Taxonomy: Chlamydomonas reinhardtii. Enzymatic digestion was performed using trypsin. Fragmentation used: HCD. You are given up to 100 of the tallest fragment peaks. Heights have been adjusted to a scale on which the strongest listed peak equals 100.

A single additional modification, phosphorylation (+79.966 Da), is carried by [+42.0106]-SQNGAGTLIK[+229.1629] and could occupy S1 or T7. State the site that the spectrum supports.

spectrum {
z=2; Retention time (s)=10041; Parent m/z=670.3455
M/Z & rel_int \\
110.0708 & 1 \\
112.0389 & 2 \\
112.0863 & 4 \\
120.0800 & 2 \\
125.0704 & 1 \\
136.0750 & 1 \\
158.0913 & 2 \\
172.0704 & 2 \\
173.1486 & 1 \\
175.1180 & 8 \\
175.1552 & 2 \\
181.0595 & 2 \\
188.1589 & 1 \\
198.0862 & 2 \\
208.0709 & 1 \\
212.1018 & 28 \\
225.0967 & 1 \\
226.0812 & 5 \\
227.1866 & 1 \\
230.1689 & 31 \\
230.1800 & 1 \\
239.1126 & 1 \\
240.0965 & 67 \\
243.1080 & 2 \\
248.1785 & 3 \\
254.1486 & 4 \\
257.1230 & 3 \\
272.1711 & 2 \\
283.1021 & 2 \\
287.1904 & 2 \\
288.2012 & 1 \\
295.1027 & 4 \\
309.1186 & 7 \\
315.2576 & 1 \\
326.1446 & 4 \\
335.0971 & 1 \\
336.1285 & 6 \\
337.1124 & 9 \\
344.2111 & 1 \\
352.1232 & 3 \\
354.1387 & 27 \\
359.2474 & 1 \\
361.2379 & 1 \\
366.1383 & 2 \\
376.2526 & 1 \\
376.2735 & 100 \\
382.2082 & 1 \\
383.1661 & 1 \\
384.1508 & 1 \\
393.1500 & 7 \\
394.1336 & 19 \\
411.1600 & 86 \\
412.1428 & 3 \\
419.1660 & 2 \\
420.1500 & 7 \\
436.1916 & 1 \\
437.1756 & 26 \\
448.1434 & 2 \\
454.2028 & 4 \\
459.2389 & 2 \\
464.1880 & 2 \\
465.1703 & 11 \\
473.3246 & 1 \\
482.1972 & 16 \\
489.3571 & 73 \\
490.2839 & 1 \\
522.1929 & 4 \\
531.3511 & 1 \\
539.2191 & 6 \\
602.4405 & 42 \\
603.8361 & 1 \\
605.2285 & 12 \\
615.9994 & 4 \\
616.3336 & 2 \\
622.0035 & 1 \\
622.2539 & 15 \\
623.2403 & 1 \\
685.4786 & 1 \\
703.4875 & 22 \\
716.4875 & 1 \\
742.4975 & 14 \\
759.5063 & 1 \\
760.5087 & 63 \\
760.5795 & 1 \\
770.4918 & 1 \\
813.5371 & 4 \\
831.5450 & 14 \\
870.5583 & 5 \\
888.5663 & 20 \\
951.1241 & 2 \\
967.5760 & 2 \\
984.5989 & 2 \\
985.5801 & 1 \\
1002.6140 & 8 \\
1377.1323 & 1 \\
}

ion(s): y4+ at 703.4875, y5+ at 760.5087 and y7+ at 888.5663 | fits: S1 | does not fit: T7. The site is S1, and the peptide is written [+42.0106]-S[+79.9663]QNGAGTLIK[+229.1629].

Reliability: 99%
Marked peaks:
internal NG	172.0704
whole tag	230.1689
b2-H3PO4+	240.0965
internal QN	243.1080
b3-H3PO4+	354.1387
y1-NH3+	359.2474
y1+	376.2735
b4-H3PO4+	411.1600
b5-H3PO4+	482.1972
y2+	489.3571
b6-H3PO4+	539.2191
y3+	602.4405
y4-H2O+	685.4786
y4+	703.4875
y5-H2O+	742.4975
y5+	760.5087
y6-H2O+	813.5371
y6+	831.5450
y7-H2O+	870.5583
y7+	888.5663
y8-H2O+	984.5989
y8-NH3+	985.5801
y8+	1002.6140